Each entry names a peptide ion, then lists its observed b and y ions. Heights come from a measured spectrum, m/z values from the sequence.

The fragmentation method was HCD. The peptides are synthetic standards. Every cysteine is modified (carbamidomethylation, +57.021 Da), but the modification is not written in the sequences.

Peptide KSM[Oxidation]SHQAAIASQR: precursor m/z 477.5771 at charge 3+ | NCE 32
461.25,"999" (y4+);
645.37,"774" (y6+);
716.40,"771" (y7+);
358.16,"673" (b6++);
393.68,"555" (b7++);
574.33,"445" (y5+);
175.12,"425" (y1+);
429.20,"421" (b8++);
587.26,"378" (b5+);
390.21,"250" (y3+);
651.81,"232" (y12++);
294.13,"114" (b5++)

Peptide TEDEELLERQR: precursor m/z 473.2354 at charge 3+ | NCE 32
594.30,"999" (y9++);
536.79,"348" (y8++);
658.83,"275" (y10++);
472.27,"151" (y7++);
231.10,"135" (b2+);
407.75,"127" (y6++);
175.12,"77" (y1+);
230.14,"45" (y3++);
351.21,"45" (y5++);
303.18,"32" (y2+);
459.28,"31" (y3+);
346.12,"21" (b3+);
294.66,"16" (y4++);
588.32,"11" (y4+);
701.41,"11" (y5+);
814.49,"4" (y6+);
475.17,"3" (b4+);
943.53,"2" (y7+)

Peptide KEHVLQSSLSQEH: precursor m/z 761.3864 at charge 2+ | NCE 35
156.08,"999" (y1+);
1028.50,"359" (y9+);
632.82,"272" (y11++);
494.27,"260" (b4+);
500.21,"260" (y4+);
787.36,"225" (y7+);
285.12,"221" (y2+);
395.20,"195" (b3+);
607.36,"174" (b5+);
1127.57,"150" (y10+);
700.33,"128" (y6+);
1109.59,"119" (b10+);
735.41,"102" (b6+);
1366.70,"99" (b12+);
613.29,"85" (y5+);
413.18,"82" (y3+);
915.42,"82" (y8+);
1022.56,"67" (b9+);
1237.65,"66" (b11+);
258.14,"66" (b2+);
822.45,"52" (b7+);
697.34,"43" (y12++);
909.48,"38" (b8+);
619.33,"25" (b11++);
1264.63,"24" (y11+);
683.85,"19" (b12++);
511.79,"17" (b9++)

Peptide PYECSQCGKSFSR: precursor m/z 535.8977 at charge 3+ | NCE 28
673.28,"999" (y11++);
754.82,"924" (y12++);
608.76,"407" (y10++);
261.12,"198" (b2+);
496.25,"170" (y4+);
528.75,"140" (y9++);
681.37,"92" (y6+);
390.17,"81" (b3+);
841.40,"71" (y7+);
421.20,"43" (y7++);
1056.49,"34" (y9+);
550.20,"34" (b4+);
409.22,"33" (y3+);
624.35,"27" (y5+);
175.12,"27" (y1+);
765.29,"20" (b6+);
485.23,"18" (y8++);
969.46,"17" (y8+);
1216.52,"16" (y10+);
262.15,"16" (y2+);
341.19,"15" (y6++);
312.68,"8" (y5++);
925.32,"7" (b7+);
599.24,"7" (b10++);
982.34,"5" (b8+);
716.29,"4" (b12++)

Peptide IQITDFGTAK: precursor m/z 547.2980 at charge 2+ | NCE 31
852.45,"999" (y8+);
242.15,"813" (b2+);
739.36,"463" (y7+);
523.29,"236" (y5+);
638.31,"118" (y6+);
980.50,"95" (y9+);
376.22,"88" (y4+);
147.11,"67" (y1+);
355.23,"62" (b3+);
370.18,"45" (y7++);
218.15,"45" (y2+);
319.20,"37" (y3+);
490.76,"30" (y9++);
426.73,"9" (y8++);
456.28,"6" (b4+)

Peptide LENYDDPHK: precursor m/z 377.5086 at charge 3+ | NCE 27
381.22,"999" (y3+);
191.12,"536" (y3++);
611.28,"455" (y5+);
774.34,"297" (y6+);
284.17,"264" (y2+);
243.13,"257" (b2+);
496.25,"189" (y4+);
387.67,"181" (y6++);
147.11,"150" (y1+);
357.18,"138" (b3+);
444.70,"122" (y7++);
248.63,"71" (y4++);
509.22,"60" (y8++);
888.38,"33" (y7+);
520.24,"29" (b4+);
492.71,"19" (b8++);
635.27,"18" (b5+);
306.14,"17" (y5++);
750.29,"9" (b6+);
142.59,"5" (y2++)

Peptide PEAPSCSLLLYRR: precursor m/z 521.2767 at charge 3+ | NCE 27
668.36,"999" (y11++);
632.85,"733" (y10++);
732.89,"529" (y12++);
227.10,"278" (b2+);
298.14,"150" (b3+);
584.32,"40" (y9++);
175.12,"25" (y1+);
540.80,"10" (y8++);
694.36,"9" (b12++);
494.28,"7" (y3+);
607.37,"7" (y4+);
842.37,"5" (b8+);
720.45,"4" (y5+);
460.79,"4" (y7++);
729.29,"3" (b7+);
360.73,"3" (y5++);
417.27,"3" (y6++);
304.19,"3" (y4++);
395.19,"2" (b4+);
920.57,"2" (y7+);
331.22,"1" (y2+)